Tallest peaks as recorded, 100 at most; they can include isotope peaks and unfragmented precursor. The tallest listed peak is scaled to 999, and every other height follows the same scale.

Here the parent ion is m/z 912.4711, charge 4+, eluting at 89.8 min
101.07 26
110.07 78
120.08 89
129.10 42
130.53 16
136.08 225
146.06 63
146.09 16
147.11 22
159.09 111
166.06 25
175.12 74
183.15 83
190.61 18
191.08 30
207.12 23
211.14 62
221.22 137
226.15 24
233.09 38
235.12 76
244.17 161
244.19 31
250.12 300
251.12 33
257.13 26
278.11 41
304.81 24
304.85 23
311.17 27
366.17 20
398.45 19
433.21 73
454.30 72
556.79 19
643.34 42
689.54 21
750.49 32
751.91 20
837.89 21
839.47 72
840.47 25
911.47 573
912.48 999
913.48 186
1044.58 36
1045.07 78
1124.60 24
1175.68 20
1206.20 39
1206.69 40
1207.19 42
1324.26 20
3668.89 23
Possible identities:
  NYWDFQ(+0.98)FPHPLLPNVEFVGGLHC(+57.02)KPAKPLPK (confidence 60%)
  NYWDFQFPHPLLPN(+0.98)VEFVGGLHC(+57.02)KPAKPLPK (confidence 20%)
  NYWDFQFPHPLLPNVEFVGGLHC(+57.02)KPAKPLPK with an M+1 precursor (confidence 5%)
Protein match: UDP-glucuronosyltransferase 2B4 (UGT2B4, P06133)
Taxon: Homo sapiens
Observed mass: 3645.855 Da
Peaks accounted for for the first candidate: y1 at 147.11, y2 at 244.17, y4 at 454.30, y7 at 750.49, y10 at 1175.68, y19^2 at 1044.58, y22^2 at 1206.20, b2 at 278.11, y1-18 at 129.10, y2-18 at 226.15, a2 at 250.12, internal-PL-28 at 183.15, internal-PH-28 at 207.12, internal-PL at 211.14, internal-PH at 235.12, internal-PNV at 311.17, internal-EFVG at 433.21, immonium H at 110.07, immonium F at 120.08, immonium Y at 136.08, immonium W at 159.09, a2 isotope at 251.12, y19^2 isotope at 1045.07

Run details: The biological source of the sample is Homo sapiens. Sample conditions: material: liver tissue; method: LC-MS/MS, Q Exactive HF. Enzymatic digestion was performed using trypsin. Fragmentation | HCD.